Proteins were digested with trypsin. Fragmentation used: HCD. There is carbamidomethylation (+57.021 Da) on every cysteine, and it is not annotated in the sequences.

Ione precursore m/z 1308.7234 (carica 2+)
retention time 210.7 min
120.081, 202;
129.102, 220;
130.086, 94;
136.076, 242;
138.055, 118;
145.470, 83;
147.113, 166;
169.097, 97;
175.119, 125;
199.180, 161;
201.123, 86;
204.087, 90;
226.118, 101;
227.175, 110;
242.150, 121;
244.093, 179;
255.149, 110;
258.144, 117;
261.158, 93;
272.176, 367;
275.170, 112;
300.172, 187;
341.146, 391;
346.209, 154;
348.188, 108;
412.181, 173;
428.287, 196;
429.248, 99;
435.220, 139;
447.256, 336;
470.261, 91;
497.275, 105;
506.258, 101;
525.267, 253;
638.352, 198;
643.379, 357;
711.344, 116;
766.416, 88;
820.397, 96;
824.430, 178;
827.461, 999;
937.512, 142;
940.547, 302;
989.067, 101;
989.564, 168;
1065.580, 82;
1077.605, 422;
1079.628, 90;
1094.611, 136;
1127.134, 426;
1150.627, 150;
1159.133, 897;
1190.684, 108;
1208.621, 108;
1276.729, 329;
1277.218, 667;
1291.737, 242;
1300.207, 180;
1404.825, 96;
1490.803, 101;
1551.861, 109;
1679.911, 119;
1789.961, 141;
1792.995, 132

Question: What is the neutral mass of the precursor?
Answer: The calculation (m/z − 1.00728) × 2 returns 2615.432 Da.

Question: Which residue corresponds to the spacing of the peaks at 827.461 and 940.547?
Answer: The observed gap, 113.086, agrees with the residue mass of leucine or isoleucine (L/I), 113.084.

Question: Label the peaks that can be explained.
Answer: y1+ = 147.113, y2+ = 275.170, y3+ = 346.209, y4+ = 447.256, y6+ = 643.379, y8+ = 827.461, y9+ = 940.547, y10+ = 1077.605, y11+ = 1190.684, y12+ = 1291.737, y13+ = 1404.825, y14+ = 1551.861, y15+ = 1679.911, y16+ = 1792.995, y18++ = 989.067, y22++ = 1159.133, b2+ = 300.172, b7+ = 711.344, b8+ = 824.430, b9+ = 937.512, b10+ = 1065.580, b16+ = 1789.961, y1-H2O+ = 129.102, y1-NH3+ = 130.086, y2-NH3+ = 258.144, y4-H2O+ = 429.248, y22-CH4SO++ = 1127.134, y22-NH3++ = 1150.627, a2+ = 272.176, prec-NH3++ = 1300.207, int(PA) = 169.097, int(LL-CO) = 199.180, int(VT) = 201.123, int(PAG) = 226.118, int(LL) = 227.175, int(LQ) = 242.150, int(AGD) = 244.093, int(PAGD) = 341.146, int(PAGDA) = 412.181, int(PVTAQ) = 497.275, int(PAGDAL) = 525.267, y18++ isotope = 989.564

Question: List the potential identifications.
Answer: WLPAGDALLQM[+15.9949]ITIHLPSPVTAQK
Probability: 0.99

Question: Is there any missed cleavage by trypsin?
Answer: The peptide contains none.